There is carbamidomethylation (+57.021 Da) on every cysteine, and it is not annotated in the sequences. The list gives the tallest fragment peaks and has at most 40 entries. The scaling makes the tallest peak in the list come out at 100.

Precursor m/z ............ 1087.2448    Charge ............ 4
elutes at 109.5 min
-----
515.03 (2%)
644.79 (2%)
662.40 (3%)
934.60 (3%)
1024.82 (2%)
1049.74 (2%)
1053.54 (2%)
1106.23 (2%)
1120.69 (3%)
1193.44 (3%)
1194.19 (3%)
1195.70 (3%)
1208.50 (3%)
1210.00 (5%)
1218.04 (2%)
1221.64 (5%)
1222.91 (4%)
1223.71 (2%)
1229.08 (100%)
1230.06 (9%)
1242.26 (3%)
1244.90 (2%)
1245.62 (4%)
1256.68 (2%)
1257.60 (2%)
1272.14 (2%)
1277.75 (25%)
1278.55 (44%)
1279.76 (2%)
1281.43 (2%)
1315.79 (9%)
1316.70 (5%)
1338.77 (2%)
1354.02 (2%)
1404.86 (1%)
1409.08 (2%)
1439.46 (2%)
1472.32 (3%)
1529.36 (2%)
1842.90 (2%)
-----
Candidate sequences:
* DTANLFPQTSLTLHMWPDTEGTFNVECLTTDHYTGGM(ox)K picked at isotope +1 (toss-up, 50%)
Fragment assignments: 662.40: b6, 1221.64: y11-H2O, 1229.08: b22^2+, 1277.75: y33^3+, 1409.08: b25^2+, 1472.32: y25^2+

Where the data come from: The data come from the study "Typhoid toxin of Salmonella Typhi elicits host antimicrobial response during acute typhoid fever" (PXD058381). In terms of species, the sample is from Homo sapiens. Plasma immunodepleted of 14 abundant proteins (MARS-14), acetone precipitated, S-Trap trypsin digestion; nanoLC (125 min gradient, C18) on Orbitrap Elite, label-free quantification with MaxQuant. The sample: material: blood plasma, immunodepleted of 14 abundant proteins. Enzyme: trypsin. Acquisition details: instrument LTQ Orbitrap Elite, fragmentation CID. Fragment masses are of low resolution, good to about 0.5 m/z.